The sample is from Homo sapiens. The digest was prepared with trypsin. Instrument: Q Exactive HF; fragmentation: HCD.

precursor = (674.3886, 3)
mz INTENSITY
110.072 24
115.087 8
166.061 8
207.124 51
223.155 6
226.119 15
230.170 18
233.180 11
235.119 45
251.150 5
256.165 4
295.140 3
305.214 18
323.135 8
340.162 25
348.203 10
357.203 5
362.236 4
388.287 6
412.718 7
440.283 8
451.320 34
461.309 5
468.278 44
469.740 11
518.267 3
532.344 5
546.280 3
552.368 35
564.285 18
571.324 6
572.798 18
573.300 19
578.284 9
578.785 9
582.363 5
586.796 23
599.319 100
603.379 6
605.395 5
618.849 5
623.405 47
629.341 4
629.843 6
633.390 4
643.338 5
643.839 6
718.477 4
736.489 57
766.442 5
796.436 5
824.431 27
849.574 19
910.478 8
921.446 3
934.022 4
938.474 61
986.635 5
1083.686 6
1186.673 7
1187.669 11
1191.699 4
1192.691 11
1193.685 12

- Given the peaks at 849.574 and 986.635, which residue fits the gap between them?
  Gap 137.061: histidine (H), residue mass 137.059.

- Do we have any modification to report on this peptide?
  Yes, this peptide has a TMTpro tag on the N-terminus and a TMTpro tag on K12.

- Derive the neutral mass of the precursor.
  M = (m/z − 1.00728) × 3 = 2020.144 Da.

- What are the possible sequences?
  {"(+304.21)-YMPQNPHIIATK(+304.21)": "99%"}

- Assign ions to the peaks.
    599.319 b2
  938.474 b5
  736.489 y4
  207.124 internal-PH-28
  623.405 y3
  235.119 internal-PH
  468.278 b1
  552.368 y2
  451.320 y1
  824.431 b4
  340.162 internal-PQN
  110.072 imm. H
  586.796 b7^2+
  849.574 y5
  305.214 tag ion
  226.119 internal-PQ
  348.203 internal-PHI
  578.785 b7-17^2+ M+1
  578.284 b7-17^2+
  440.283 a1
  910.478 a5
  571.324 a2
  223.155 internal-HI-28
  643.839 b8^2+ M+1
  1083.686 y7
  251.150 internal-HI
  643.338 b8^2+
  605.395 y3-18
  796.436 a4
  986.635 y6
  718.477 y4-18
  921.446 b5-17